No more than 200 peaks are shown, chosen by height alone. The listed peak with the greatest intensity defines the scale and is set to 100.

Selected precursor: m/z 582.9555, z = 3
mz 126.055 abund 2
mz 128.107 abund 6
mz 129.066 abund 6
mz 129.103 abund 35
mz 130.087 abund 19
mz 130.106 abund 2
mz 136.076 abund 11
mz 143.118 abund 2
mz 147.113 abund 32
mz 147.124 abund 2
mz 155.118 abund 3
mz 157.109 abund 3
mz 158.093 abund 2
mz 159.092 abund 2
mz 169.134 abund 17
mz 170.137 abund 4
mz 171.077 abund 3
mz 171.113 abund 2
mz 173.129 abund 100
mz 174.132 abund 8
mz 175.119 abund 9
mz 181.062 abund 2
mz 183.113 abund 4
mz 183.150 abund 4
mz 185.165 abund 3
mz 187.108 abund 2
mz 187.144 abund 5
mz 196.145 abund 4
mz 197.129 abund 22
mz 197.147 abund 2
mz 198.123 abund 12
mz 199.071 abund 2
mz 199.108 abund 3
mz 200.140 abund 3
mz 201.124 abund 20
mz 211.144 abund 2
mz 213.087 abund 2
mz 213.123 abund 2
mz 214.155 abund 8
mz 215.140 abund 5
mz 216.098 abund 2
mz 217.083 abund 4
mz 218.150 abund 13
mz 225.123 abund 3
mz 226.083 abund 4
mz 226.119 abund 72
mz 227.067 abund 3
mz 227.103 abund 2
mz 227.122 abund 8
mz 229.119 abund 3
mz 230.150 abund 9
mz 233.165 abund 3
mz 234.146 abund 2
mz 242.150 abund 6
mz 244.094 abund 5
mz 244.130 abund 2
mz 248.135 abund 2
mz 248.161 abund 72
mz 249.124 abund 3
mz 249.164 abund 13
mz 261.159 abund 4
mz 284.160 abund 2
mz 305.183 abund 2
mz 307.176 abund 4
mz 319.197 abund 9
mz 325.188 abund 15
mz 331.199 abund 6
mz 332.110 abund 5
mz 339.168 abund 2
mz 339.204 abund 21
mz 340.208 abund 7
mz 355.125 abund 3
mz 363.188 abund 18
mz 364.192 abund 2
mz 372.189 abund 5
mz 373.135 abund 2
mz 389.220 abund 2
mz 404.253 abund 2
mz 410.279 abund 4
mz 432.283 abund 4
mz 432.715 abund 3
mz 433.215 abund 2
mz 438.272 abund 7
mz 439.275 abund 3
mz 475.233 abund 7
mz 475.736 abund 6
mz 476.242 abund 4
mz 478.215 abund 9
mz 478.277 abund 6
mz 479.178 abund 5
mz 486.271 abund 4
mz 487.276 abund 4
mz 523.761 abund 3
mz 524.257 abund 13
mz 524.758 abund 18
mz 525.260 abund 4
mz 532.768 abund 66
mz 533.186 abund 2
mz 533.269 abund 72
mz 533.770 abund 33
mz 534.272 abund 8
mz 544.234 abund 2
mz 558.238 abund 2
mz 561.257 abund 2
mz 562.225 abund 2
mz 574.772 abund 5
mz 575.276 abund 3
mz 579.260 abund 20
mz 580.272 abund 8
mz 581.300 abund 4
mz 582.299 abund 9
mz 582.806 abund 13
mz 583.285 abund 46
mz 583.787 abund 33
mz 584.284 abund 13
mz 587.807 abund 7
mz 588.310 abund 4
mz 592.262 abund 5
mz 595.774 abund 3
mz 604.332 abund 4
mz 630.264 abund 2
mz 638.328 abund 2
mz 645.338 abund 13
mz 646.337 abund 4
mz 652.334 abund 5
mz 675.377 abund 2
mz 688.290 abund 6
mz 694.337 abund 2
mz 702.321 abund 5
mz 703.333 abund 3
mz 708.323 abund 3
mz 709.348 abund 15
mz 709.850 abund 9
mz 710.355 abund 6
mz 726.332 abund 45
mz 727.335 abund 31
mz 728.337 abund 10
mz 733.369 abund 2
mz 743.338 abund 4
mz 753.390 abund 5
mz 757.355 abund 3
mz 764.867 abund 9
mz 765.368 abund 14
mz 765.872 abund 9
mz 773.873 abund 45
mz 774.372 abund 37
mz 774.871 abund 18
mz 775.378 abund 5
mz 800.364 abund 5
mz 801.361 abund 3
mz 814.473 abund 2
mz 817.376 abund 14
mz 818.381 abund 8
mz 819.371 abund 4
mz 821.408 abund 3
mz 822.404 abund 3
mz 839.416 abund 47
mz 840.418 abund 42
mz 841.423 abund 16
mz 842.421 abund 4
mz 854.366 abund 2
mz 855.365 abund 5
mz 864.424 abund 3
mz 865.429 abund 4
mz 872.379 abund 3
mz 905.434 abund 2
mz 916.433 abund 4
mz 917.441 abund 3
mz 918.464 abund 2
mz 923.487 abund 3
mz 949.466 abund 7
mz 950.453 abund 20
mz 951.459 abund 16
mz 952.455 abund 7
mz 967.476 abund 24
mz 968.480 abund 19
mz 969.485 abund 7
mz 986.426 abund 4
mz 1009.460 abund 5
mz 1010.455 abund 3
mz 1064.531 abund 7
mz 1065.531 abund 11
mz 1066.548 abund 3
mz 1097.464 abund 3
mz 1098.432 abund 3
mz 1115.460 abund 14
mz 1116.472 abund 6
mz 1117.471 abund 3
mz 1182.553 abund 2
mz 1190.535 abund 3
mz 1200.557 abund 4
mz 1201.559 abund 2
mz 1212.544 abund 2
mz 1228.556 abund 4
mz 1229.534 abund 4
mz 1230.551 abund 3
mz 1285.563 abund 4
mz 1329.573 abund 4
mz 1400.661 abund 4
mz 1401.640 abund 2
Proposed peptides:
1. SIENEIRDDNELTAK	secure
Mods: none | Chemical formula: C71H119N21O30 | Matched intensity: 23% | Bonds covered: 8 of 14 | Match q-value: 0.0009 | Neutral mass: 1745.845 Da | Stretches of unproven order: S1-I2, I6-E11
Annotated peaks:
  147.113 y1 +K
  218.150 y2 +A
  319.197 y3 +T
  432.283 y4 +L
  587.807 y10²⁺
  652.334 y11²⁺ +E
  709.348 y12²⁺ +N
  773.873 y13²⁺ +E
  201.124 b2 +SI
  129.103 y1-H2O
  130.087 y1-NH3
  200.140 y2-H2O
  1400.661 y12-NH3
  764.867 y13-H2O²⁺
  821.408 y14-H2O²⁺
  183.113 b2-H2O
  173.129 a2
  355.125 internal ENE-H2O
  373.135 internal ENE
  130.106 y1-H2O+i
  174.132 a2+i
  588.310 y10²⁺+i
  709.850 y12²⁺+i
  710.355 y12²⁺+2i
  765.368 y13-H2O²⁺+i
  765.872 y13-H2O²⁺+2i
  774.372 y13²⁺+i
  774.871 y13²⁺+2i
  775.378 y13²⁺+3i
Further peaks fit a co-eluting peptide: VPQIFTDDTK (2+, m/z 582.30): b2 197.129, y2 248.161, b3 325.188, y3 363.188, b4 438.272, y4 478.215, y5 579.260, y6 726.332, y7 839.416, y8 967.476, y9 1064.531

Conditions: The peptides come from proteins digested with trypsin. MS2 fragmentation method: HCD.